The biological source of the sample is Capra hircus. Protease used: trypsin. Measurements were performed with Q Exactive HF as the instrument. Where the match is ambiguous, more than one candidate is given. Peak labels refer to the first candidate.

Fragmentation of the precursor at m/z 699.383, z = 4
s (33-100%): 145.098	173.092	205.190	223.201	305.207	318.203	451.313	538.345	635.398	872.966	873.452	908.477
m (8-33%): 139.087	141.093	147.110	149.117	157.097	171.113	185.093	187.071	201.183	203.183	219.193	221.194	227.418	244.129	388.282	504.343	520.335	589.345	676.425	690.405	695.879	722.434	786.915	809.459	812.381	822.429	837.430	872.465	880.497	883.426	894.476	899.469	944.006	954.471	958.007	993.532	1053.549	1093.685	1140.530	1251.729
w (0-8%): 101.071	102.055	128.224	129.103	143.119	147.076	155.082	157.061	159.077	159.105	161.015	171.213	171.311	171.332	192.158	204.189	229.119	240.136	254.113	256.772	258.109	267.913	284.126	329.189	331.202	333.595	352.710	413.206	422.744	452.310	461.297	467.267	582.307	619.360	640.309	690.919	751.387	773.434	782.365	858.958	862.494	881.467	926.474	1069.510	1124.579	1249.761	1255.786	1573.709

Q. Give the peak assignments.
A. y1 = 451.31; y2 = 538.35; y3 = 635.40; y3++ = 318.20; y4 = 722.43; y5 = 809.46; y6 = 880.50; b2 = 173.09; b3 = 244.13; b4 = 676.43; b6 = 862.49; b7++ = 467.27; b11++ = 695.88; b14++ = 837.43; b15++ = 872.97; b15+++ = 582.31; b16++ = 908.48; b17++ = 958.01; b18++ = 993.53; y2-H2O = 520.34; y4-H2O++ = 352.71; y15-NH3++ = 872.47; b2-H2O = 155.08; b6-H2O++ = 422.74; b16-H2O++ = 899.47; a2 = 145.10; AV-CO internal = 143.12; AV internal = 171.11; GE internal = 187.07; GEA internal = 258.11; AK[+304.2054] internal = 504.34; AK[+304.2054]GE internal = 690.41; imm E = 102.06

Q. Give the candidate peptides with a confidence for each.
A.
#1 TAAK[+304.2054]GEATAERPGEAAVASSPSK[+304.2054]	0.99

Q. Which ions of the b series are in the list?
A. b2, b3, b4, b6, b7, b11, b14, b15, b16, b17 and b18.

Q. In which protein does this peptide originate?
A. Myristoylated alanine-rich C-kinase substrate (MARCKS, A0A452E037), residues 8 to 30.